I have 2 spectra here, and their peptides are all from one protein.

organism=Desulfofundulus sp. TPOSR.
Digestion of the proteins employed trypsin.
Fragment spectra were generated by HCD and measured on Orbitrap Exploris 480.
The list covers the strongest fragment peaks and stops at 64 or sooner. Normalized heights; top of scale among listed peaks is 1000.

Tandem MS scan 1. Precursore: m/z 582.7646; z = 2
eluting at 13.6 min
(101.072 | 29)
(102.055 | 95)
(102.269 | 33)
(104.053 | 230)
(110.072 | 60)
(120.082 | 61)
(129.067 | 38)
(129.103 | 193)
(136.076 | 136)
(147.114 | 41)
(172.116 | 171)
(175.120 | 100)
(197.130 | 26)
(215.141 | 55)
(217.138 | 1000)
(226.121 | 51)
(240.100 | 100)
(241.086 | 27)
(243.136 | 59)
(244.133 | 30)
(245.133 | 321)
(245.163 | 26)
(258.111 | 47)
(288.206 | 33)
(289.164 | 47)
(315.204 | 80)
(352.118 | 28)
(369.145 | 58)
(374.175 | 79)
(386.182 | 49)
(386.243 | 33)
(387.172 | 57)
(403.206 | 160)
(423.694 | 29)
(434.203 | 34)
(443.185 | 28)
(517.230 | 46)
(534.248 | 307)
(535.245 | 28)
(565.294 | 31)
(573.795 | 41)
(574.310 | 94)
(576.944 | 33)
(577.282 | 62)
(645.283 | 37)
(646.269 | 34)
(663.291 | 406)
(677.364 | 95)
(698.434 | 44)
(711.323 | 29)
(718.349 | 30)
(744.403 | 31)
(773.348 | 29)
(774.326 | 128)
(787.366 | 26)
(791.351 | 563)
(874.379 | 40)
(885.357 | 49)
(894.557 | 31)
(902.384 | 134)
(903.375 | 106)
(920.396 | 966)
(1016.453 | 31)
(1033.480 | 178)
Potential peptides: {"MLEQEMNNR": "confident"}
Interpreted peaks: [(217.14, "a2"), (920.40, "y7"), (791.35, "y6"), (663.29, "y5"), (245.13, "b2"), (534.25, "y4"), (104.05, "Imm-M"), (1033.48, "y8"), (403.21, "y3"), (902.38, "y7-H2O"), (774.33, "y6-NH3"), (903.38, "y7-NH3"), (175.12, "y1"), (240.10, "internal EQ-H2O"), (102.06, "Imm-E"), (374.18, "b3"), (243.14, "internal LE"), (387.17, "y6-H2O^2"), (215.14, "internal LE-CO"), (386.18, "y3-NH3"), (258.11, "internal EQ"), (289.16, "y2"), (645.28, "y5-H2O"), (646.27, "y5-NH3"), (1016.45, "y8-NH3"), (101.07, "Imm-Q"), (773.35, "y6-H2O")]

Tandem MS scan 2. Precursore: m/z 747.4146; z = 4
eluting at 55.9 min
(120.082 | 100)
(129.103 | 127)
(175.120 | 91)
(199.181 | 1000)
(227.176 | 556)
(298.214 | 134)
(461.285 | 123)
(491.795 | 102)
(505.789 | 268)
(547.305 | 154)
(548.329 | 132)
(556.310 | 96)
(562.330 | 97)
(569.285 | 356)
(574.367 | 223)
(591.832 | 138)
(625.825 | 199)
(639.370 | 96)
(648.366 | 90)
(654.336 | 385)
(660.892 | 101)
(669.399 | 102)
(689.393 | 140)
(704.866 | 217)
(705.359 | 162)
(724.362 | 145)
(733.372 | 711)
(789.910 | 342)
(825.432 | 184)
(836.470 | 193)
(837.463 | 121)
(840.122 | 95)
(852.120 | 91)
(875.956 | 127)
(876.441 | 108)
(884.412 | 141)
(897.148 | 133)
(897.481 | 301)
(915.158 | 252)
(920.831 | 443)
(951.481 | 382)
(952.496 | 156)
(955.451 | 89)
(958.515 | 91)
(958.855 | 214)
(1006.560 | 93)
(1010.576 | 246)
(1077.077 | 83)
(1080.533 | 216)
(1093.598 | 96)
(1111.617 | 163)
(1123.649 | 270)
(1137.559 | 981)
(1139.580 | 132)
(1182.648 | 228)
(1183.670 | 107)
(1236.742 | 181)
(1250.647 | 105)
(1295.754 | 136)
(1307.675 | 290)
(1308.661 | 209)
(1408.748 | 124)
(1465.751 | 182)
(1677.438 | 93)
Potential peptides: {"ILANEEIRALITALGTGIGEDFDLSKAR": "confident"}
Interpreted peaks: [(199.18, "a2"), (1137.56, "y10"), (733.37, "y14^2"), (227.18, "b2"), (920.83, "y26^3"), (654.34, "y12^2"), (951.48, "y8"), (569.29, "y10^2"), (789.91, "y15^2"), (897.48, "y25^3 iso1"), (1307.68, "y12"), (1123.65, "b10"), (505.79, "b9^2"), (1010.58, "b9"), (574.37, "y5"), (704.87, "y13^2"), (1080.53, "y9"), (958.86, "y27^3 iso1"), (625.83, "y11^2"), (836.47, "y7"), (825.43, "y16^2"), (1465.75, "y14"), (1236.74, "b11"), (724.36, "y14-H2O^2"), (689.39, "y6"), (298.21, "b3"), (897.15, "y25^3"), (875.96, "y17^2"), (461.29, "y4"), (1250.65, "y11"), (669.40, "b12^2"), (660.89, "b12-NH3^2"), (120.08, "Imm-F"), (562.33, "b10^2"), (1093.60, "y21-H2O^2"), (958.52, "y27^3"), (175.12, "y1")]

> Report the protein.
DNA gyrase subunit B (gyrB, A0A1M6D121, Desulfofundulus thermosubterraneus).

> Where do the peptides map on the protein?
MLEQEMNNR (1-9), ILANEEIRALITALGTGIGEDFDLSKAR (464-491).

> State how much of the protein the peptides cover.
37 out of 636 residues (6%).